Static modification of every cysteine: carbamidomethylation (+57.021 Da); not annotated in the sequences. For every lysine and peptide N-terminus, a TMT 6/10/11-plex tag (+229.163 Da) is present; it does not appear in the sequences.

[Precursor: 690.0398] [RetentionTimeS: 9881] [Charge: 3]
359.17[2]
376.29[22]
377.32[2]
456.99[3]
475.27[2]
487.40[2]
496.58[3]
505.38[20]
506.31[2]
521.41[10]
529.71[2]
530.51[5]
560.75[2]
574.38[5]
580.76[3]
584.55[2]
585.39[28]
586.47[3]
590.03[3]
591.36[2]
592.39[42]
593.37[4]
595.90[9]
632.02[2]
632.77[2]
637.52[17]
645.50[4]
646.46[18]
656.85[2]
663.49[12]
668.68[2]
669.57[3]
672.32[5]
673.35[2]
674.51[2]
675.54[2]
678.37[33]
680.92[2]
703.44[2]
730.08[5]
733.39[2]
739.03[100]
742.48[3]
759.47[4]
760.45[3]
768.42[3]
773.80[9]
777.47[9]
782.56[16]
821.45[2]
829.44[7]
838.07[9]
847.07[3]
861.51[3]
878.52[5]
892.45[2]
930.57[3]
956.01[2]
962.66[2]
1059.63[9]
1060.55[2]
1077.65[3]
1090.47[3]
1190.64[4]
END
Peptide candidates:
  ELIPFTEMTNASEK | 0.99
Modified residues: only the fixed ones | Molecular formula: C86[13C]8H152N18[15N]2O29S | Monoisotopic mass: 2067.0964 Da | Precursor mass error: +0.6 ppm | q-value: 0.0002 | Protein: Probable helicase senataxin (SETX, Q7Z333) | Location: 895-908 | Taxon: Homo sapiens
Peak assignments: b1 at 359.17; y1 at 376.29; y1 isotope at 377.32; y2 at 505.38; y2 isotope at 506.31; b7-H2O++ at 521.41; b7++ at 530.51; y3-H2O at 574.38; b3 at 585.39; b3 isotope at 586.47; y3 at 592.39; y3 isotope at 593.37; b8++ at 595.90; b9-H2O++ at 637.52; y4-H2O at 645.50; b9++ or y4-NH3 at 646.46; y4 at 663.49; b10++ at 703.44; b11++ at 739.03; y11++ at 742.48; y5-H2O at 759.47; y5 at 777.47; b12++ at 782.56; b5 at 829.44; b13-H2O++ at 838.07; y6-NH3 at 861.51; y6 at 878.52; b6 at 930.57; b7 at 1059.63; b7 isotope at 1060.55; b8 at 1190.64

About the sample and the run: Sample organism: Homo sapiens. Sample conditions: run type: fraction series; strain: Jurkat; material: cells; health: T-cell acute lymphoblastic leukemia cell line; time: 4 hours; tmt channels: vehicle (DMSO) x3, ALV1 1 µM, ALV2 1 µM; fraction: 22. Proteolysis was carried out with trypsin. The instrument in this experiment was Orbitrap Fusion Lumos; ions were fragmented by CID. Low-resolution MS/MS; allow 0.5 m/z on fragment masses.